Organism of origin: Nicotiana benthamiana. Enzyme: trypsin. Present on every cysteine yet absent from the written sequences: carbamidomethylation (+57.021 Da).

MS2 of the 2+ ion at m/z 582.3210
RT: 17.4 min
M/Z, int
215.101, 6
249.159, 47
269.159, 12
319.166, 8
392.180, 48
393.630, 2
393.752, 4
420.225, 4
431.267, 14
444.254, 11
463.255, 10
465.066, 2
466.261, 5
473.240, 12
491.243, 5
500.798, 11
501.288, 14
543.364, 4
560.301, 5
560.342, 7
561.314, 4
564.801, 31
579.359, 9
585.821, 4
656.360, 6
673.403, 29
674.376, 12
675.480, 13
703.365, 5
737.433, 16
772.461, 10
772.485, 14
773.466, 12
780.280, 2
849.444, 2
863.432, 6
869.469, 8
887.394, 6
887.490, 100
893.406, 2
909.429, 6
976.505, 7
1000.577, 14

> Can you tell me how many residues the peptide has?
Peptide length = 9 residues.

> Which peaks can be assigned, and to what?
{"431.267": "y3 +QKR", "673.403": "y5 +LE", "772.461": "y6 +V", "887.490": "y7 +D", "444.254": "y7^2", "1000.577": "y8 +L", "500.798": "y8^2", "392.180": "b3 +YLD", "491.243": "b4 +V", "656.360": "y5-17", "869.469": "y7-18", "473.240": "b4-18", "249.159": "a2", "463.255": "a4", "215.101": "int(DV)"}

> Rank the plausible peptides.
YLDVLEQKR (99%)

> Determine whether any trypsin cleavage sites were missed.
Yes: after K8 (1 in all).